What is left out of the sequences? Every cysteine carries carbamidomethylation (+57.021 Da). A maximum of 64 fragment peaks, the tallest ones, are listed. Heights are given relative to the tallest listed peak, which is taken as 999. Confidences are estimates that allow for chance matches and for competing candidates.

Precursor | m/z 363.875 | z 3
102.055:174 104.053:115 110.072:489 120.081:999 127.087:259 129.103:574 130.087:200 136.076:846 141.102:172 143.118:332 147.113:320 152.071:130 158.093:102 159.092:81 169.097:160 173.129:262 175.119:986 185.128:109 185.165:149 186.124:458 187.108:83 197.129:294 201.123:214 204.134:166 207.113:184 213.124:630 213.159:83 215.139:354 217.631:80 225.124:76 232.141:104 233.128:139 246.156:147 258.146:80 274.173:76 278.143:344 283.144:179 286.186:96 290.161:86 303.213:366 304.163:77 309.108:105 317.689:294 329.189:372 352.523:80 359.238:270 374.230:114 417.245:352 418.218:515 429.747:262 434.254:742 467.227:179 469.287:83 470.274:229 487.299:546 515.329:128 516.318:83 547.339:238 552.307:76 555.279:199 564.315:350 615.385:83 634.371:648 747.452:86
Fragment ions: 102.055 is imm(E), 104.053 is imm(M), 158.093 is y1-NH3, 175.119 is y1, 186.124 is a2, 217.631 is y3²⁺, 274.173 is y4²⁺, 286.186 is y2-NH3, 303.213 is y2, 317.689 is y5²⁺, 374.230 is y6²⁺, 429.747 is y7-H2O²⁺, 434.254 is y3, 547.339 is y4, 634.371 is y5, 747.452 is y6
Peptide: NVELSIMKR
Est. probability: 99%
Mods: none; Molecular formula: C46H84N14O14S; Explained intensity: 29%; Protein: Proteasome subunit alpha type (DPMN_070505, A0A9D3Z5F4); Residues: 205-213; Neutral mass: 1088.603 Da; Order taken from the database: N1-E3

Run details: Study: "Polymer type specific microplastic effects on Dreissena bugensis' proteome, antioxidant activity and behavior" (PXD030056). The sample was prepared from Dreissena rostriformis bugensis. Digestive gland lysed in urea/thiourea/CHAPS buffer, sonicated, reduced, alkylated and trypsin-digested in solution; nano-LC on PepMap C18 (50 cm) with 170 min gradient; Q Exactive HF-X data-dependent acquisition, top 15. Experimental condition: material: digestive gland. The enzyme used for digestion was trypsin. MS used: Q Exactive HF-X.